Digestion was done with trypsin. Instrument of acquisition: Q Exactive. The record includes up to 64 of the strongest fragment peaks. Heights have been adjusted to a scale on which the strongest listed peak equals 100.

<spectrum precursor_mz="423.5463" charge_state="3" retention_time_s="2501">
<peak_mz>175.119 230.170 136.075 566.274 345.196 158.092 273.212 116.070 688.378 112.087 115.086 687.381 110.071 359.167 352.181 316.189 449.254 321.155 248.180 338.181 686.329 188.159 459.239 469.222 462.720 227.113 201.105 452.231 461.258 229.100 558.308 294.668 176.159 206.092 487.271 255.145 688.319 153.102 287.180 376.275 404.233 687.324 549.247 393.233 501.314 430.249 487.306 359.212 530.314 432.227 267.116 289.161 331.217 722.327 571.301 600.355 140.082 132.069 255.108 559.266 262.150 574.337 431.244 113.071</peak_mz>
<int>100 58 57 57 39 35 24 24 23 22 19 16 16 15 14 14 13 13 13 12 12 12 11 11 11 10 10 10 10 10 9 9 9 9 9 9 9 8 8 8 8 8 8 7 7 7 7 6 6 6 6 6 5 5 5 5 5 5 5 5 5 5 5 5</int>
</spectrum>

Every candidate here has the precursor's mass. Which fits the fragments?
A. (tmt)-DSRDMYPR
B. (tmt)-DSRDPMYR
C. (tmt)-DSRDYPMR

(tmt)-DSRDPMYR, choice B.

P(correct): 99%
Labelled peaks:
- imm R-NH3, 112.087
- imm Y, 136.075
- y1-NH3, 158.092
- y1, 175.119
- internal PM-CO, 201.105
- internal PM, 229.100
- tag ion, 230.170
- b3^2, 294.668
- y2-NH3, 321.155
- y2, 338.181
- b1, 345.196
- b4^2, 352.181
- internal SRD, 359.167
- a2, 404.233
- b2, 432.227
- y7^2, 462.720
- y3, 469.222
- y4-NH3, 549.247
- y4, 566.274
- b3-NH3, 571.301
- b4-NH3, 686.329